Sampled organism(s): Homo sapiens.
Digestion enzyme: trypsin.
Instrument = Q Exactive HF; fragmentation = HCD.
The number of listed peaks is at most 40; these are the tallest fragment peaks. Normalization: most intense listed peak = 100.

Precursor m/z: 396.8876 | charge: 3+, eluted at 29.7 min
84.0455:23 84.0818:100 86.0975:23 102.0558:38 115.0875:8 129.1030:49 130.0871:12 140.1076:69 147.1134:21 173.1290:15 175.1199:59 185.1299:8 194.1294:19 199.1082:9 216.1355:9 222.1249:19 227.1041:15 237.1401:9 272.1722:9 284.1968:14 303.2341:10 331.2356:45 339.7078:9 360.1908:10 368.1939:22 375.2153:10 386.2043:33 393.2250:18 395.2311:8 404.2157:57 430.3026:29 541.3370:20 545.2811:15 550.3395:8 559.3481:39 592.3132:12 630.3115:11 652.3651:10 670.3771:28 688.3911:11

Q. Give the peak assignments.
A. 84.05: immonium E-H2O; 84.08: immonium K-NH3; 102.06: immonium E; 129.10: y1-H2O; 130.09: y1-NH3; 147.11: y1; 199.11: b2-NH3; 216.14: b2; 331.24: y2; 386.20: b4-H2O; 393.23: y6 2+; 404.22: b4; 430.30: y3; 541.34: y4-H2O; 559.35: y4; 630.31: b6; 670.38: y5-H2O; 688.39: y5

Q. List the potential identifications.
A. KSSTPEEVK[Propionyl]K, very likely, 90%

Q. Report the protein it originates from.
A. Cofilin-1 (CFL1, P23528), residues 22 to 31.